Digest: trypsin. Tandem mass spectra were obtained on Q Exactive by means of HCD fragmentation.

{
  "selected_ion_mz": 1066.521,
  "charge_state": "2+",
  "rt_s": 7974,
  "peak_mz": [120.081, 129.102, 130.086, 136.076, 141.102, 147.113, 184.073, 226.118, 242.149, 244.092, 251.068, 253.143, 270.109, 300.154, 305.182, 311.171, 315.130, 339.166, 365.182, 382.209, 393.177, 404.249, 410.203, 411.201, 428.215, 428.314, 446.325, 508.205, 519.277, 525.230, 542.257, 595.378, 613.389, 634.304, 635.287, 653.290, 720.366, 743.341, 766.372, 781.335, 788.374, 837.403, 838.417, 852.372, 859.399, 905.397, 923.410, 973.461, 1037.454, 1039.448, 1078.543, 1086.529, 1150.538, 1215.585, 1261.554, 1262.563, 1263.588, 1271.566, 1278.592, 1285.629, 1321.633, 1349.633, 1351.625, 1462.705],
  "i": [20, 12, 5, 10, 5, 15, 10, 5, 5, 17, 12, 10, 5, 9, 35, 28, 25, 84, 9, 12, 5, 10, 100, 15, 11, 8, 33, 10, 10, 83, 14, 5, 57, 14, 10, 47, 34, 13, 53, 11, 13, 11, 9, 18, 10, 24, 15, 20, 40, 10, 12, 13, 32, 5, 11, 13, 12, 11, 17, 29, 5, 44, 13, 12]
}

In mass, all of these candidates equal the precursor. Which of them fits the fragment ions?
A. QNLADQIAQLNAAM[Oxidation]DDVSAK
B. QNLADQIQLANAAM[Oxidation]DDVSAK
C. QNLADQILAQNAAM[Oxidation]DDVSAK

A. Matches among the b and y ions: 14 for A, 12 for B and 12 for C.

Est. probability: 98%
Explained peaks: 129.102 y1-H2O; 130.086 y1-NH3; 147.113 y1; 242.149 int QI; 244.092 int DQ; 300.154 int LAD; 305.182 y3; 315.130 int ADQ; 339.166 b3-NH3; 404.249 y4; 410.203 b4-NH3; 428.215 int LADQ; 519.277 y5; 525.230 b5-NH3; 542.257 b5; 634.304 y6; 653.290 b6-NH3; 766.372 b7-NH3; 781.335 y7; 788.374 y8-CH4SO; 837.403 b8-NH3; 852.372 y8; 905.397 y9-H2O; 923.410 y9; 973.461 y10-CH4SO; 1037.454 y10; 1078.543 b10-NH3; 1150.538 y11; 1261.554 y12-NH3; 1262.563 y12-NH3 13C; 1278.592 y12; 1285.629 y13-CH4SO; 1349.633 y13; 1462.705 y14